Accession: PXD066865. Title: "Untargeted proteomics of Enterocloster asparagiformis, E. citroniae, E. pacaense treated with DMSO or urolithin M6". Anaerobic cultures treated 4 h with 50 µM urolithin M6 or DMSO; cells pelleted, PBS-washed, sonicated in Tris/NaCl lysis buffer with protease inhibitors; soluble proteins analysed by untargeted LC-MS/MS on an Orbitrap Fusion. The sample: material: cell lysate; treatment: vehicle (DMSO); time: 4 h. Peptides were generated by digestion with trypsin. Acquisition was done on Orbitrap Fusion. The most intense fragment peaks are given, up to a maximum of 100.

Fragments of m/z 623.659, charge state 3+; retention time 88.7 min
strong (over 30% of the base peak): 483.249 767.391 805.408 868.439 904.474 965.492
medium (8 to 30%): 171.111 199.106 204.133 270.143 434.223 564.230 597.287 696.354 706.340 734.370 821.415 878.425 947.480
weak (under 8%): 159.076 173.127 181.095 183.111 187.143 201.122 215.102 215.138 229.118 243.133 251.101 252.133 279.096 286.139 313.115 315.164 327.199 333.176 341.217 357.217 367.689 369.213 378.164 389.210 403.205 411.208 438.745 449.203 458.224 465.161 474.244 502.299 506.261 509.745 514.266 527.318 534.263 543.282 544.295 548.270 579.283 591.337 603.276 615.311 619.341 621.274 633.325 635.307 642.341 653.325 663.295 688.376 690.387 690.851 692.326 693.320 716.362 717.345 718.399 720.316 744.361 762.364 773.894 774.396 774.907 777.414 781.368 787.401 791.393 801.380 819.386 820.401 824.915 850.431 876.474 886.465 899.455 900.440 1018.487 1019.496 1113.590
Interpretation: IKDYVDAVPTAVYTEGK 0.99
Chemical formula: C85H133N19O28 | Intensity explained: 72% | Cleavages seen: 12 of 16 | Organism: Enterocloster hominis | Residues whose order the peaks leave open: I1-D3, Y4-V5, G16-K17
Assigned peaks: internal AV 171.111 | internal PT-H2O 181.095 | internal PT 199.106 | y(2) 204.133 | internal VD 215.102 | internal DY-CO 251.101 | internal PTA-H2O 252.133 | internal PTA 270.143 | internal DY 279.096 | internal VDA 286.139 | y(3)-H2O 315.164 | y(3) 333.176 | b(3) 357.217 | b(6)++ 367.689 | internal AVPT 369.213 | internal DYV 378.164 | b(7)++ 403.205 | y(4) 434.223 | internal YVDA 449.203 | y(9)-H2O++ 474.244 | y(9)++ 483.249 | internal KDYV 506.261 | b(10)-NH3++ 543.282 | y(5) 597.287 | b(5) 619.341 | internal PTAVYT 633.325 | y(6) 696.354 | b(6)-H2O 716.362 | b(6)-NH3 717.345 | b(6) 734.370 | y(7) 767.391 | a(7) 777.414 | b(7)-H2O 787.401 | b(7) 805.408 | b(15)-NH3++ 824.915 | y(8)-H2O 850.431 | y(8) 868.439 | a(8) 876.474 | b(8)-H2O 886.465 | b(8) 904.474 | y(9)-H2O 947.480 | y(9) 965.492